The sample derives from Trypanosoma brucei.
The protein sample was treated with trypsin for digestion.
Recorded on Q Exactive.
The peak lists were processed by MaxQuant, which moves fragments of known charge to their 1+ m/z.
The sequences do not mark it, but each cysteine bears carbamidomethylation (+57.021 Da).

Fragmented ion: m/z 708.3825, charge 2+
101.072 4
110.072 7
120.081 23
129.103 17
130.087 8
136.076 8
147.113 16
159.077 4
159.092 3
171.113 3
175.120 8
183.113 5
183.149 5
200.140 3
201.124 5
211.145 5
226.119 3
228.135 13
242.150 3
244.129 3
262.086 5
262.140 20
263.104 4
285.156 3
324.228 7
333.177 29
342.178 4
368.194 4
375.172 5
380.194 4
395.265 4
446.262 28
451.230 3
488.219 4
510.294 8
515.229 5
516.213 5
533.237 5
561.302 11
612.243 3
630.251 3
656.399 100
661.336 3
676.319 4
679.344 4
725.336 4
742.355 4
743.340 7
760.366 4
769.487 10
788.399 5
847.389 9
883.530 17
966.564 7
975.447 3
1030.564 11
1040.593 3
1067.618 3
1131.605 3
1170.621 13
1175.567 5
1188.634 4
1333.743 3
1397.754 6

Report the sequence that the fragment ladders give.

For the precursor at m/z 708.3825 in charge state 2+, the neutral mass is 1414.750 Da.

Reading the y ions from the C-terminus, with water plus a proton (19.018) as the start:
y1 147.113: +128.095 = K
y2 262.140: +115.027 = D
y3 333.177: +71.037 = A
y4 446.262: +113.085 = L/I
y6 656.399: +210.137 = a mass that would fit L/I + P
y7 769.487: +113.088 = L/I
y8 883.530: +114.043 = N
y9 1030.564: +147.034 = M(+15.99)
y10 1131.605: +101.041 = T
y11 1188.634: +57.029 = G
Last y -> MH+ (whole peptide): 227.12 = a mass that would fit A + R, or L/I + N, or Q + V

The b series goes from the N-terminus, and its starting value is a proton (1.007):
b? 228.135: +227.128 = a mass that would fit A + R, or L/I + N, or Q + V
b? 285.156: +57.021 = G
b? 533.237: +248.081 = a mass that would fit M(+15.99) + T
b? 760.366: +227.129 = a mass that would fit A + R, or L/I + N, or Q + V

The steps fix [227.128]GTM(ox)NL[210.137]LADK, where a mass stands for residues that they leave open. L stands for leucine or isoleucine, which have the same mass.

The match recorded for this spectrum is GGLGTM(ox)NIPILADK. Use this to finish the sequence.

227.128 Da is GGL, whose residues add up to 227.127.
210.137 Da is PI, whose residues add up to 210.137.
Peptide mass: 1414.749 Da (calculated).

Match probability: 0.99
Fragment annotation: 147.11 -> y1, 262.14 -> y2, 333.18 -> y3, 446.26 -> y4, 656.40 -> y6, 769.49 -> y7, 883.53 -> y8, 1030.56 -> y9, 1131.61 -> y10, 1188.63 -> y11, 228.14 -> b3, 285.16 -> b4, 533.24 -> b6, 760.37 -> b8, 129.10 -> y1-H2O, 130.09 -> y1-NH3, 244.13 -> y2-H2O, 966.56 -> y9-CH4SO, 1067.62 -> y10-CH4SO, 1170.62 -> y11-H2O, 368.19 -> b5-H2O, 515.23 -> b6-H2O, 630.25 -> b7-NH3, 742.36 -> b8-H2O, 743.34 -> b8-NH3, 200.14 -> a3, 159.08 -> internal-GT, 171.11 -> internal-GL, 183.15 -> internal-IP-CO, 211.15 -> internal-IP, 262.09 -> internal-M(ox)N, 324.23 -> internal-IPI, 375.17 -> internal-M(ox)NI, 395.27 -> internal-PILA, 510.29 -> internal-PILAD